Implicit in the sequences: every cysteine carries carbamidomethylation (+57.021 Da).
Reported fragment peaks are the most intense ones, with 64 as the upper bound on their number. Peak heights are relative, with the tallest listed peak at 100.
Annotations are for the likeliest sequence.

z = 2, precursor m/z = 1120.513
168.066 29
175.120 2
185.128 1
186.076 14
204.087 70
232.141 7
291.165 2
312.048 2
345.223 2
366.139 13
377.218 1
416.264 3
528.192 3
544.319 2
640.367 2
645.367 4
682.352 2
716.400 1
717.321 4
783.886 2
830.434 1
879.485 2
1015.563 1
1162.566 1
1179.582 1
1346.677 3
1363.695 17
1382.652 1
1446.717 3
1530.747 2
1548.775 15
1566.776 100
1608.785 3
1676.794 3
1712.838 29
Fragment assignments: 168.07 -> HexNAc-2H2O oxonium, 175.12 -> y1, 185.13 -> b2, 186.08 -> HexNAc-H2O oxonium, 204.09 -> HexNAc oxonium, 232.14 -> y2, 345.22 -> y3, 366.14 -> HexHexNAc oxonium, 416.26 -> y4, 528.19 -> Hex2HexNAc oxonium, 544.32 -> y5, 645.37 -> y6, 682.35 -> Y0^2+, 716.40 -> y7, 783.89 -> Y1^2+, 830.43 -> y8, 1162.57 -> y11-17, 1179.58 -> y11, 1363.70 -> Y0, 1566.78 -> Y1, 1712.84 -> Y1+Fuc
Top hit: ALGYEN[Glycan:HexNAc2Hex2Fuc1]ATQALGR
Estimated confidence: probable
Modified residues: an N-glycan of composition HexNAc2Hex2Fuc1 on N6; Share of listed intensity explained: 87%; Order not shown by the fragments: A1-L2, G3-E5

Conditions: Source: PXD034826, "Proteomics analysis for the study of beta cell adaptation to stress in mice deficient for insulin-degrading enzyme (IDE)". The material is from Mus musculus. Conditions of this sample: strain: NOD; material: pancreatic islets. The digestion used trypsin. Run on timsTOF. These are deconvoluted peaks, so an ion of higher charge, the precursor included, can appear at its 1+ m/z.